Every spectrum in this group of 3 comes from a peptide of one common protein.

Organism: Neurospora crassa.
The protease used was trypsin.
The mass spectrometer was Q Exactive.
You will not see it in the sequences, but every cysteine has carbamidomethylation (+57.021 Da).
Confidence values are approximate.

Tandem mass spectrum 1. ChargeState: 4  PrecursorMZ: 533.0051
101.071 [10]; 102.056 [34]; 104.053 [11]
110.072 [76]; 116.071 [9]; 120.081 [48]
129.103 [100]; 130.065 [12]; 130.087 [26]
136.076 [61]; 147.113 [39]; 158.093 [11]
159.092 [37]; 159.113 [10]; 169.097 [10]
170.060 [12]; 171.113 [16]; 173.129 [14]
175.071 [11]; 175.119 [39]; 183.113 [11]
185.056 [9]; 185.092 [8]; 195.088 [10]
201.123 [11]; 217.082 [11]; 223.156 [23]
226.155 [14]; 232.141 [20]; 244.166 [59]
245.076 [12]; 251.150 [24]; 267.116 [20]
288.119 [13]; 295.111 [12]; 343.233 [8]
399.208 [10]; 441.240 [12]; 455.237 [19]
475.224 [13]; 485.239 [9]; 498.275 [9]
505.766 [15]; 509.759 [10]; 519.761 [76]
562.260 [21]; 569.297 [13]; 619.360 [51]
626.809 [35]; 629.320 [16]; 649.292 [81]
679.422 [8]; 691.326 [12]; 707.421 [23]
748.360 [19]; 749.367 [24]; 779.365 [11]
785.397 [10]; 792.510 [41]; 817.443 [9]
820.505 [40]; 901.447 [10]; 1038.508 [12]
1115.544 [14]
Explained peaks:
  175.119 y1
  232.141 y2
  475.224 y4
  562.260 y5
  649.292 y6
  748.360 y7
  195.088 b2
  455.237 b9++
  1038.508 b10
  519.761 b10++
  569.297 b11++
  626.809 b12++
  691.326 b13++
  158.093 y1-NH3
  102.056 immonium E
  110.072 immonium H
  120.081 immonium F
Plausible peptides:
* HGGRPIGSFEVDEVSSNEGR [99%]

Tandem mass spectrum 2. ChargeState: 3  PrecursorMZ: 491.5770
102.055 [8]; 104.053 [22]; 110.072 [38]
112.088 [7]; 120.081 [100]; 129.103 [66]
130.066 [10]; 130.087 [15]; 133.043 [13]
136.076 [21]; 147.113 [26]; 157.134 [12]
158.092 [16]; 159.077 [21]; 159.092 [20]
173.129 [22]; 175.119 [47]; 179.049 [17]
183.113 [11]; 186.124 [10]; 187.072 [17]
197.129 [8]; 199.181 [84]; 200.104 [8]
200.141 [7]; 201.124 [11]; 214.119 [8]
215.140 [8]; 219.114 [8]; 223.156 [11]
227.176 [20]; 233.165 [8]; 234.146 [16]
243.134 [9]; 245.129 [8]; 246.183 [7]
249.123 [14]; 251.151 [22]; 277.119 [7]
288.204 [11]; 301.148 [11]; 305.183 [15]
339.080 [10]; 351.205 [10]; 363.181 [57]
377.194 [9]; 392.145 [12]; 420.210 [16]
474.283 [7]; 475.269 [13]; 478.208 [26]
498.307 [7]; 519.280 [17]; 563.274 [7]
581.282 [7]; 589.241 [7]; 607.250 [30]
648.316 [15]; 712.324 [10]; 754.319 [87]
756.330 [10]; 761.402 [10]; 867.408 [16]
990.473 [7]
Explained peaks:
  147.113 y1
  234.146 y2
  305.183 y3
  420.210 y4
  519.280 y5
  648.316 y6
  761.402 y7
  251.151 b2
  581.282 b5
  712.324 b6
  129.103 y1-H2O
  130.087 y1-NH3
  377.194 b4-H2O
  563.274 b5-H2O
  223.156 a2
  102.055 immonium E
  104.053 immonium M
  110.072 immonium H
  159.092 immonium W
Plausible peptides:
* HLGSWMLEVDASK [99%]

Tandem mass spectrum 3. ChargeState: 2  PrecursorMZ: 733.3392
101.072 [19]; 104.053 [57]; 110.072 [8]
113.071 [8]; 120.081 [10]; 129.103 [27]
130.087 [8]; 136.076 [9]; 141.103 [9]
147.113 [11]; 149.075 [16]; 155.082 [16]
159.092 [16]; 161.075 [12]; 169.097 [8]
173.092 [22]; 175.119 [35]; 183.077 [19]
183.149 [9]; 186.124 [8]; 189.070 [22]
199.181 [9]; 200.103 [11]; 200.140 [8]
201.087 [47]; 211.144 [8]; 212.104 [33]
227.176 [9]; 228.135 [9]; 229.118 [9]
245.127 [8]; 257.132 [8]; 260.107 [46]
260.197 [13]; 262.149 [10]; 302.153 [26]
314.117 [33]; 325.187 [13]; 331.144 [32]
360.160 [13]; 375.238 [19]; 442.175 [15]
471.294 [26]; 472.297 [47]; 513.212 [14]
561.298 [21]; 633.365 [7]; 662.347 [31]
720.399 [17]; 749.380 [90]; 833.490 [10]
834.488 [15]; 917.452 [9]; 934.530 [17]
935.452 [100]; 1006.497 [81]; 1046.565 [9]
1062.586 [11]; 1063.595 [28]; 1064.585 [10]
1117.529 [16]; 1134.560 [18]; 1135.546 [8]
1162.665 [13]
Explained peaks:
  175.119 y1
  262.149 y2
  375.238 y3
  561.298 y5
  662.347 y6
  749.380 y7
  935.452 y8
  1006.497 y9
  1134.560 y10
  201.087 b2
  245.127 y2-NH3
  917.452 y8-H2O
  1117.529 y10-NH3
  183.077 b2-H2O
  314.117 b3-H2O
  442.175 b4-H2O
  513.212 b5-H2O
  173.092 a2
  200.103 internal QA
  260.107 internal MQ
  331.144 internal AMQ
  101.072 immonium Q
  104.053 immonium M
  159.092 immonium W
Plausible peptides:
* EAMQAWSTGELSR [99%]

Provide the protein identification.
Glycogen debranching enzyme (NCU00743, Q7SED5).